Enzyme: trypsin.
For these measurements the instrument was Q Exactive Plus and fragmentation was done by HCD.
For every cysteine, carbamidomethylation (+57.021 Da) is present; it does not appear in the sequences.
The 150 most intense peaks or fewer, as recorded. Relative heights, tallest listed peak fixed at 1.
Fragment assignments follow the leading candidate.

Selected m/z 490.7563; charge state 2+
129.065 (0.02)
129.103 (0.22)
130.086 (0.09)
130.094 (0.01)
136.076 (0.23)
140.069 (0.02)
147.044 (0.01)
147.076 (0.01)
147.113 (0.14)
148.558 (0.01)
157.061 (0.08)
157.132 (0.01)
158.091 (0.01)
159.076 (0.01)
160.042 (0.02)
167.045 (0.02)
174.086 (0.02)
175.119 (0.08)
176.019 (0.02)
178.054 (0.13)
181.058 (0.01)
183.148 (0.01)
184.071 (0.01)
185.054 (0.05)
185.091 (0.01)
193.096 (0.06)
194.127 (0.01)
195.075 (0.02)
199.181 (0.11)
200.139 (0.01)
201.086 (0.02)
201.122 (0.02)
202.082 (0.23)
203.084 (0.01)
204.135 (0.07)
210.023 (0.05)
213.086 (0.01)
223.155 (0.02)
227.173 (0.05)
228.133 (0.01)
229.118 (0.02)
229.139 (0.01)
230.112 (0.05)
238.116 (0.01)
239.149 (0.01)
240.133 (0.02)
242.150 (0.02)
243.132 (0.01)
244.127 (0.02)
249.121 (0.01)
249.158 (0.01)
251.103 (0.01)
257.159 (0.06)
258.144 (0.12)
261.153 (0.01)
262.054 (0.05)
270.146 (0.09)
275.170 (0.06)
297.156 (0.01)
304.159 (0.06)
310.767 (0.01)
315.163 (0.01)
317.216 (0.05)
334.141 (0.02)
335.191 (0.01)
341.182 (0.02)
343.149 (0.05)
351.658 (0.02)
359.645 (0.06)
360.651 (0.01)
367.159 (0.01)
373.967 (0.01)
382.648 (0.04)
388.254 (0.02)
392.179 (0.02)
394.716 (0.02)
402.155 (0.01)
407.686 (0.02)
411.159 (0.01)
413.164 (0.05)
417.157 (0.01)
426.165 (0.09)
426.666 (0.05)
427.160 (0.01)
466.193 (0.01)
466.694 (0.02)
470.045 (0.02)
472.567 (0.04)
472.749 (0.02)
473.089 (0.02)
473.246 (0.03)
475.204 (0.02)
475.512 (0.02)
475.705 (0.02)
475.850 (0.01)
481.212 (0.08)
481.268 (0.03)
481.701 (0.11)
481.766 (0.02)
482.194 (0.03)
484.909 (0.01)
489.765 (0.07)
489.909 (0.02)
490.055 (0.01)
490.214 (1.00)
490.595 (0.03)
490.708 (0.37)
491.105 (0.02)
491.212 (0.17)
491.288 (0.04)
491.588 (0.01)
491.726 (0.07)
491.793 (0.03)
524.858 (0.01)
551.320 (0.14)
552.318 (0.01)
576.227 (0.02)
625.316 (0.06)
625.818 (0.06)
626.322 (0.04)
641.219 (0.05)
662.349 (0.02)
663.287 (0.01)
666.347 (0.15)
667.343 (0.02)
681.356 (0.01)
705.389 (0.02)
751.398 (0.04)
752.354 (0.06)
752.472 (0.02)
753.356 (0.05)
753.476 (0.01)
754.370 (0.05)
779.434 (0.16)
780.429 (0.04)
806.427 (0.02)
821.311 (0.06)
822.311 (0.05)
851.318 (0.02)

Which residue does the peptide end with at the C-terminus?
Lysine, symbol K.

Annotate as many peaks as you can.
y1+ +K (147.11); y2+ +Q (275.17); y3+ +I (388.25); y4+ +Y (551.32); y5+ +D (666.35); y6+ +L (779.43); b2+ +SN (202.08); b3+ +L (315.16); y1-H2O+ (129.10); y1-NH3+ (130.09); y2-H2O+ (257.16); y2-NH3+ (258.14); b2-H2O+ (184.07); b2-NH3+ (185.05); b3-H2O+ (297.16); b4-NH3+ (413.16); b5-NH3+ (576.23); a2+ (174.09); int. LDY (392.18); Y immonium (136.08); b2+ isotope (203.08)

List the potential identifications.
SNLDYIQK (secure)

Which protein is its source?
Uncharacterized protein (DDB_G0288925, Q54I88), residues 112 to 119.